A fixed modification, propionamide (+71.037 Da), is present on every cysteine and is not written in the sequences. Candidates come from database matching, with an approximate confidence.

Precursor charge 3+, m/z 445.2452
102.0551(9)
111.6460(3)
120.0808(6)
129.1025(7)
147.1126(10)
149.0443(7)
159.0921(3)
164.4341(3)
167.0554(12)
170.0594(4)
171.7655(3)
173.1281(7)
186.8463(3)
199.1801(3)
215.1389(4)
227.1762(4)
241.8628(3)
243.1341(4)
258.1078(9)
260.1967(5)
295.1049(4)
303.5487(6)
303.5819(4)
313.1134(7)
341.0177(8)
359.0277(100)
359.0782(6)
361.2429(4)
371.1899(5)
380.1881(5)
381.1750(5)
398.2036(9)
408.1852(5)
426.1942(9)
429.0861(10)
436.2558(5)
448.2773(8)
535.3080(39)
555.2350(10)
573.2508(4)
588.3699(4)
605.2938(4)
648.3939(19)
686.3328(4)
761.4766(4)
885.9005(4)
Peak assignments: [(147.11, "y1 +K"), (260.20, "y2 +I"), (361.24, "y3 +T"), (448.28, "y4 +S"), (535.31, "y5 +S"), (648.39, "y6 +L"), (761.48, "y7 +I"), (573.25, "b5"), (686.33, "b6 +I"), (129.10, "y1-H2O"), (313.11, "b3-H2O"), (426.19, "b4-H2O"), (555.24, "b5-H2O"), (102.06, "a1")]
ID: ENSIEILSSTIK
ID confidence: 99%
Modifications: none
Elemental formula: C57H100N14O22
Calculated mass: 1332.7137 Da
Error: +0.1 ppm
Matched intensity: 35%
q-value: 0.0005
Protein's organism: Bos taurus
Observed mass: 1332.714 Da
Residues whose order the peaks leave open: E1-E5

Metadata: The sample analysed here came from Bos taurus. Digestion of the proteins employed trypsin. Instrument = Q Exactive HF.